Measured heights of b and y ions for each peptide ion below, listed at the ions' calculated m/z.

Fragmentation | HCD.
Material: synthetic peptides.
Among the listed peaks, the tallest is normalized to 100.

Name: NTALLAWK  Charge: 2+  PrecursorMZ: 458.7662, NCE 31
147.113; 47 <y1+> | 216.098; 65 <b2+> | 259.160; 1 <y4++> | 287.135; 16 <b3+> | 333.192; 91 <y2+> | 400.219; 6 <b4+>
404.229; 80 <y3+> | 517.313; 90 <y4+> | 630.397; 100 <y5+> | 701.434; 100 <y6+> | 802.482; 13 <y7+>

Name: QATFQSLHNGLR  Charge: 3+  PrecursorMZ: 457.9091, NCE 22
175.119; 3 <y1+> | 200.103; 11 <b2+> | 298.667; 19 <y5++> | 301.151; 1 <b3+> | 345.224; 4 <y3+> | 355.209; 11 <y6++>
398.725; 90 <y7++> | 448.219; 12 <b4+> | 459.267; 18 <y4+> | 462.754; 100 <y8++> | 536.288; 87 <y9++> | 586.812; 95 <y10++>
596.326; 18 <y5+> | 622.331; 22 <y11++> | 709.410; 3 <y6+> | 796.442; 7 <y7+> | 924.501; 2 <y8+>

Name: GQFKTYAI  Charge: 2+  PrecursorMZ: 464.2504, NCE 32
132.102; 100 <y1+> | 186.087; 67 <b2+> | 203.139; 33 <y2+> | 333.156; 11 <b3+> | 461.251; 5 <b4+> | 467.250; 5 <y4+>
562.298; 10 <b5+> | 595.345; 16 <y5+> | 725.362; 16 <b6+> | 742.413; 35 <y6+> | 796.399; 18 <b7+>

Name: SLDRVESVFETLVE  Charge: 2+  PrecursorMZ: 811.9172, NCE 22
148.060; 8 <y1+> | 247.129; 68 <y2+> | 360.213; 10 <y3+> | 461.261; 16 <y4+> | 571.320; 6 <b5+> | 581.791; 18 <b10++>
590.303; 14 <y5+> | 632.314; 100 <b11++> | 688.856; 84 <b12++> | 700.362; 12 <b6+> | 737.372; 14 <y6+> | 738.391; 84 <b13++>
886.463; 40 <b8+> | 1033.531; 16 <b9+> | 1162.574; 26 <b10+> | 1263.622; 24 <b11+> | 1376.706; 52 <b12+>

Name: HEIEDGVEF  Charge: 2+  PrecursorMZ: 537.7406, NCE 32
166.086; 100 <y1+> | 267.109; 33 <b2+> | 295.129; 7 <y2+> | 312.635; 3 <b5++> | 341.146; 2 <b6++> | 380.193; 18 <b3+>
509.235; 14 <b4+> | 624.262; 17 <b5+> | 681.284; 88 <b6+> | 780.352; 69 <b7+> | 909.395; 34 <b8+>